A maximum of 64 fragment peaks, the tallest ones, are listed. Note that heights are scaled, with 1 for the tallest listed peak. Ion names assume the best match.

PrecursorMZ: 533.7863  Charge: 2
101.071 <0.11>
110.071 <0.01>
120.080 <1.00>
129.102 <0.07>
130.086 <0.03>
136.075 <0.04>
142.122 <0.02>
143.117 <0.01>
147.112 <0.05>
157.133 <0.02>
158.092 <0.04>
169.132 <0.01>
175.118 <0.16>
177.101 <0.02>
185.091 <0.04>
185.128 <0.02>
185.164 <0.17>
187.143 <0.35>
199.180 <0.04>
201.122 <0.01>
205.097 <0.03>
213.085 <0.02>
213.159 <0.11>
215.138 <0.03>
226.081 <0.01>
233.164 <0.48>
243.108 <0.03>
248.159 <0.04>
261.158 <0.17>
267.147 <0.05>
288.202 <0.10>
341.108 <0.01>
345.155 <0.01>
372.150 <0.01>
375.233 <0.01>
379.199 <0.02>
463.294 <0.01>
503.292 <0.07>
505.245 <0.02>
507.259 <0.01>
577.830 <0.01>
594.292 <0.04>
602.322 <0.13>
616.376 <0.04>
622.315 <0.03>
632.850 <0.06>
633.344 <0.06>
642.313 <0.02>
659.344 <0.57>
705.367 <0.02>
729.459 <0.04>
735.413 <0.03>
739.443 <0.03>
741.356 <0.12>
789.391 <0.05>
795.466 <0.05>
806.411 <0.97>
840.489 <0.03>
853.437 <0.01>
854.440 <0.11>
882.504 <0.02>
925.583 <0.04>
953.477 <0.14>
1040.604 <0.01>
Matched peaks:
m/z 175.118: y1 +R
m/z 288.202: y2 +L
m/z 602.322: y5 +GQE
m/z 659.344: y6 +G
m/z 806.411: y7 +F
m/z 953.477: y8 +F
m/z 261.158: b2 +LF
m/z 158.092: y1-NH3
m/z 642.313: y6-NH3
m/z 789.391: y7-NH3
m/z 233.164: a2
m/z 177.101: internal FG-CO
m/z 205.097: internal FG
m/z 243.108: internal GGQ
m/z 372.150: internal GGQE
m/z 101.071: Imm-Q
m/z 120.080: Imm-F
Possible identities:
- LFFGGQELR (prob. 99%)
Monoisotopic mass: 1065.5607 Da
Intensity explained: 66%
Bond coverage: 6 of 8
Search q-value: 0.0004
Protein's organism: Homo sapiens
Measured neutral mass: 1065.558 Da
Order not shown by the fragments: G5-E7

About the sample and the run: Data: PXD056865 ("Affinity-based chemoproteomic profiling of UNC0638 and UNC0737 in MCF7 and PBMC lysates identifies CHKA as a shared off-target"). This one is from Homo sapiens. Sample conditions: strain: peripheral blood mononuclear cells; material: whole cell lysate; extract: affinity pull-down on immobilised UNC0965 (biotinylated UNC0638). Digestion: trypsin. MS used: Q Exactive. Peaks come from MaxQuant's processed lists, in which most multiply charged fragments are given as 1+.